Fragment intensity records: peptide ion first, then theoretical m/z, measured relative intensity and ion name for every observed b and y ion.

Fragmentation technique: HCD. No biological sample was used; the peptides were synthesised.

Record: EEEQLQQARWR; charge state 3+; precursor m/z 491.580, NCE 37
175.119; 29 y1
259.092; 7 b2
259.153; 2 y3^2
294.672; 12 y4^2
358.701; 29 y5^2
361.198; 20 y2
422.730; 71 y6^2
479.272; 100 y7^2
543.302; 55 y8^2
588.336; 3 y4
607.823; 58 y9^2
672.344; 11 y10^2
716.395; 3 y5
844.454; 3 y6
957.538; 1 y7

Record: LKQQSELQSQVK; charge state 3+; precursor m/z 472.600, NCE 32
147.113; 25 y1
231.140; 1 y4^2
242.186; 18 b2
246.181; 32 y2
249.655; 1 b4^2
293.171; 5 b5^2
295.169; 3 y5^2
351.711; 6 y6^2
357.693; 7 b6^2
370.245; 14 b3
374.240; 8 y3
414.235; 3 b7^2
461.272; 100 y4
498.303; 6 b4
585.336; 5 b5
589.330; 64 y5
651.854; 13 y11^2
702.414; 39 y6
714.378; 19 b6
827.462; 4 b7
831.457; 6 y7
918.489; 4 y8
1046.548; 2 y9

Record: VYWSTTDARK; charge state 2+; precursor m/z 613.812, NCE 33
147.113; 2 y1
263.139; 22 b2
303.214; 2 y2
346.190; 2 y6^2
374.251; 35 y3
389.706; 4 y7^2
449.218; 5 b3
482.746; 22 y8^2
489.278; 7 y4
536.250; 3 b4
564.278; 13 y9^2
590.326; 16 y5
691.373; 36 y6
778.405; 100 y7
853.373; 4 b7
964.485; 88 y8
1127.548; 8 y9

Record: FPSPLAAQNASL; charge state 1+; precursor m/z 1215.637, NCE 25
245.128; 5 b2
332.160; 5 b3
404.214; 3 y4
532.273; 13 y5
542.297; 25 b5
603.310; 10 y6
613.334; 61 b6
674.347; 15 y7
684.372; 61 b7
812.430; 75 b8
884.484; 100 y9
926.473; 47 b9
971.516; 38 y10
997.510; 83 b10
1068.568; 20 y11
1084.542; 45 b11

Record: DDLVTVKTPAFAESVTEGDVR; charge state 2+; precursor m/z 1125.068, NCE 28
274.187; 60 y2
344.145; 30 b3
443.214; 20 b4
544.261; 30 b5
643.330; 20 b6
803.907; 10 y15^2
872.472; 60 b8
903.965; 20 y17^2
1010.042; 20 y19^2
1377.664; 100 y13
1478.712; 40 y14
1606.807; 20 y15

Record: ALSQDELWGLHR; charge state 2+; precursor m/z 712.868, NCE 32
175.119; 39 y1
185.128; 38 b2
272.160; 7 b3
312.178; 30 y2
425.262; 11 y3
482.283; 83 y4
513.262; 3 y8^2
515.246; 3 b5
577.291; 4 y9^2
620.807; 28 y10^2
644.289; 5 b6
668.363; 99 y5
677.349; 4 y11^2
781.447; 55 y6
910.489; 53 y7
1025.516; 100 y8
1113.557; 2 b10
1153.575; 28 y9
1240.607; 74 y10
1250.616; 3 b11

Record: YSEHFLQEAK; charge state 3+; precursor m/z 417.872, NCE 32
147.113; 60 y1
218.150; 76 y2
251.103; 4 b2
259.106; 3 b4^2
347.193; 19 y3
436.735; 100 y7^2
475.251; 25 y4
517.204; 10 b4
544.772; 44 y9^2
588.335; 50 y5
664.273; 7 b5
735.404; 62 y6
777.357; 4 b6
872.462; 17 y7
905.415; 2 b7

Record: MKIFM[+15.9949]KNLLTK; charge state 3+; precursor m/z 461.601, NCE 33
147.113; 78 y1
248.160; 100 y2
260.143; 41 b2
358.737; 5 y6^2
361.245; 35 y3
373.227; 24 b3
432.255; 30 y7^2
455.238; 5 b7^2
474.329; 19 y4
505.789; 73 y8^2
511.780; 8 b8^2
520.295; 8 b4
562.331; 59 y9^2
568.322; 5 b9^2
588.372; 43 y5
626.378; 62 y10^2
667.331; 3 b5
716.466; 38 y6
795.426; 3 b6
863.502; 16 y7
1010.570; 16 y8
1123.654; 3 y9

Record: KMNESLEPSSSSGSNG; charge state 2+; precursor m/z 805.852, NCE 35
190.082; 33 y2
260.143; 4 b2
277.114; 9 y3
334.136; 7 y4
374.186; 7 b3
421.168; 11 y5
465.223; 2 b8^2
503.228; 16 b4
508.200; 7 y6
508.740; 2 b9^2
590.260; 18 b5
595.232; 5 y7
703.344; 29 b6
779.317; 57 y9
832.387; 100 b7
908.359; 3 y10
929.440; 4 b8
1016.472; 9 b9
1103.504; 6 b10
1190.536; 5 b11
1277.568; 3 b12

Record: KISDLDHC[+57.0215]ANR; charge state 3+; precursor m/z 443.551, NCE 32
175.119; 12 y1
242.186; 3 b2
260.618; 1 y4^2
289.162; 7 y2
329.148; 46 y5^2
329.218; 1 b3
360.199; 28 y3
386.661; 17 y6^2
405.211; 2 b7^2
443.203; 30 y7^2
444.245; 4 b4
500.717; 19 y8^2
520.230; 73 y4
544.233; 100 y9^2
557.329; 1 b5
600.775; 34 y10^2
657.289; 40 y5
672.356; 7 b6
772.315; 26 y6
809.415; 1 b7
885.400; 8 y7
1000.427; 6 y8
1087.458; 7 y9

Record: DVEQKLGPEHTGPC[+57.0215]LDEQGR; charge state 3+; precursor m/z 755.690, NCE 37
175.119; 8 y1
180.603; 2 y3^2
215.103; 41 b2
232.140; 8 y2
344.145; 19 b3
360.199; 22 y3
472.204; 6 b4
487.722; 17 y8^2
489.242; 50 y4
516.232; 3 y9^2
567.283; 3 b10^2
604.269; 24 y5
635.286; 25 y11^2
713.383; 14 b6
717.353; 21 y6
748.333; 12 y13^2
770.404; 5 b7
776.844; 36 y14^2
833.386; 33 y15^2
877.383; 17 y7
888.915; 7 b16^2
897.434; 24 y16^2
961.463; 3 y17^2
974.436; 47 y8
996.500; 6 b9
1017.465; 7 b18^2
1025.984; 7 y18^2
1031.458; 100 y9
1132.505; 56 y10
1269.564; 14 y11
1398.607; 4 y12
1495.659; 4 y13
1552.681; 5 y14
1665.765; 4 y15

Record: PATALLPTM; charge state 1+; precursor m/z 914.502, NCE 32
169.097; 9 b2
251.106; 4 y2
270.145; 28 b3
341.182; 70 b4
348.159; 23 y3
454.266; 100 b5
461.243; 10 y4
567.350; 27 b6

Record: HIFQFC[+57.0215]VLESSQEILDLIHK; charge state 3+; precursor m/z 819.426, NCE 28
147.113; 25 y1
251.150; 39 b2
284.172; 35 y2
397.256; 15 y3
398.219; 7 b3
417.192; 17 b6^2
466.726; 30 b7^2
510.340; 22 y4
523.268; 35 b8^2
526.277; 18 b4
587.789; 25 b9^2
598.338; 6 y10^2
625.367; 49 y5
631.305; 17 b10^2
641.854; 21 y11^2
673.346; 29 b5
706.375; 21 y12^2
738.451; 50 y6
762.917; 5 y13^2
803.372; 26 b13^2
833.376; 31 b6
851.535; 45 y7
859.914; 5 b14^2
932.445; 100 b7
973.969; 11 b16^2
980.578; 47 y8
1045.529; 51 b8
1103.564; 24 y18^2
1108.636; 20 y9
1155.583; 5 b19^2
1174.571; 39 b9
1195.668; 19 y10
1261.603; 7 b10
1282.700; 33 y11

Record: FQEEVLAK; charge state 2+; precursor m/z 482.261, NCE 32
147.113; 18 y1
218.150; 36 y2
276.134; 38 b2
331.234; 35 y3
405.177; 5 b3
408.727; 4 y7^2
430.302; 17 y4
534.219; 3 b4
559.345; 19 y5
633.288; 2 b5
688.388; 100 y6
816.446; 22 y7